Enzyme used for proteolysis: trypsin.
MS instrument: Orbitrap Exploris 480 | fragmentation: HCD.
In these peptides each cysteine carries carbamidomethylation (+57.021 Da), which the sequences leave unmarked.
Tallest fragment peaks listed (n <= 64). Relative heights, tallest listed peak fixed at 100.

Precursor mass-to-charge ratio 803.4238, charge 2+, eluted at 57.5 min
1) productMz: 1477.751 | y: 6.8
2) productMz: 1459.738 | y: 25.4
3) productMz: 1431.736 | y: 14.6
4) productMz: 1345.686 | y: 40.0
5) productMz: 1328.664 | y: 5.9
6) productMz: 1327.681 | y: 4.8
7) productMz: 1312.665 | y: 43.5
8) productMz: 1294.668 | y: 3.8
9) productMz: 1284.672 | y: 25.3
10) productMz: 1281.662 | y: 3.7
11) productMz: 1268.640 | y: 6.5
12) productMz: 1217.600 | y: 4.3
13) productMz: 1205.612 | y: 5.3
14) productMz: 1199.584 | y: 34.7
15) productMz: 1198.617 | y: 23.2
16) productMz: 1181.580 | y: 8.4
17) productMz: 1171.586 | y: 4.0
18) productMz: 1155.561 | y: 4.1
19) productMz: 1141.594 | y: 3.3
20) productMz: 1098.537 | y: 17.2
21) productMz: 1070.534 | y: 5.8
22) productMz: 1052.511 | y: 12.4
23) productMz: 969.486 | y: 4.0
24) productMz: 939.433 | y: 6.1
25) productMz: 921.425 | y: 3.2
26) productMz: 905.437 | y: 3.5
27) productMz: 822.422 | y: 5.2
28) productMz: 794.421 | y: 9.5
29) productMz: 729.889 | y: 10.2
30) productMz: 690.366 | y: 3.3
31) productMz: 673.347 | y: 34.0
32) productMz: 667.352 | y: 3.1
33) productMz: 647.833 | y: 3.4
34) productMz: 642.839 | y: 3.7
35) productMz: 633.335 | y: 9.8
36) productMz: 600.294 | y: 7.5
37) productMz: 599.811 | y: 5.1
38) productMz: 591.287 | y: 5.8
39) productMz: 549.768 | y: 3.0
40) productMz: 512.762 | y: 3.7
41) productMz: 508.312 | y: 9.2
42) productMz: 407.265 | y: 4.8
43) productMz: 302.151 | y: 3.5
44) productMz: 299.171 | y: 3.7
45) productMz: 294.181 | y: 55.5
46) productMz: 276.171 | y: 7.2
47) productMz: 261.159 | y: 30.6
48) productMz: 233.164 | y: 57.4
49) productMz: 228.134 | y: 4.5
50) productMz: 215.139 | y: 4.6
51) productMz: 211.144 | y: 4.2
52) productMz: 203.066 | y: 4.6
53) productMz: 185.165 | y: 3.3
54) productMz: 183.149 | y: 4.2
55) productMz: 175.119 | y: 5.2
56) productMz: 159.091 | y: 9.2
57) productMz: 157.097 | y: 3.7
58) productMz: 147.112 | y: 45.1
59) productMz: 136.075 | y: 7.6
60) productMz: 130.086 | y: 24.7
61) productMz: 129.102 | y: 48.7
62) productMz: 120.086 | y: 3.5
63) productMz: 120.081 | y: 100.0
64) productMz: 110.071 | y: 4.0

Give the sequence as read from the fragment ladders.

The precursor, m/z 803.4238 with charge state 2+, has neutral mass 1604.833 Da.

We read the y series from the C-terminus, starting from water plus a proton (19.018):
y1 147.112: +128.094 = K
y2 294.181: +147.069 = F
y3 407.265: +113.084 = L/I
y4 508.312: +101.047 = T
y(n) 1141.594: +633.282 = a gap that this step does not resolve
y(n) 1198.617: +57.023 = G
y(n) 1345.686: +147.069 = F
From the end of the y ladder to the whole peptide (MH+): 260.15 = a gap, perhaps F + L/I

b ions read from the N-terminal end; the starting point is a proton (1.007):
b2 261.159: +260.152 = a gap, perhaps F + L/I
b(n) 822.422: +561.263 = a gap that this step does not resolve
b(n) 969.486: +147.064 = F
b(n) 1098.537: +129.051 = E
b(n) 1199.584: +101.047 = T
b(n) 1312.665: +113.081 = L/I
b(n) 1459.738: +147.073 = F
Going from the last b ion to the whole peptide (MH+ minus water): 128.09 = K

Across the two ladders, b 822.422 to the complement of y 1141.594: 357.17 = a gap that this step does not resolve

So far the sequence reads [260.152 Da]FG[357.17 Da]FETLFK, with masses in place of the unread parts. L = Leu or Ile.

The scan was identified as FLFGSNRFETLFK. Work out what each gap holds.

The gap of 260.152 is FL, calculated 260.152.
The gap of 357.17 is SNR, calculated 357.176.
The whole peptide comes to 1604.835 Da, against 1604.833 measured.

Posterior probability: 99%
Peaks accounted for:
* 120.08 = F immonium
* 129.10 = y1-H2O
* 130.09 = y1-NH3
* 147.11 = y1
* 215.14 = int(TL)
* 233.16 = a2
* 261.16 = b2
* 276.17 = y2-H2O
* 294.18 = y2
* 407.27 = y3
* 508.31 = y4
* 549.77 = b9(2+)
* 591.29 = b10-H2O(2+)
* 599.81 = y10(2+)
* 600.29 = b10(2+)
* 647.83 = b11-H2O(2+)
* 673.35 = y11(2+)
* 729.89 = y12(2+)
* 794.42 = p-H2O(2+)
* 822.42 = b7
* 969.49 = b8
* 1070.53 = a9
* 1098.54 = b9
* 1141.59 = y9
* 1171.59 = a10
* 1181.58 = b10-H2O
* 1198.62 = y10
* 1199.58 = b10
* 1284.67 = a11
* 1312.67 = b11
* 1327.68 = y11-H2O
* 1328.66 = y11-NH3
* 1345.69 = y11
* 1431.74 = a12
* 1459.74 = b12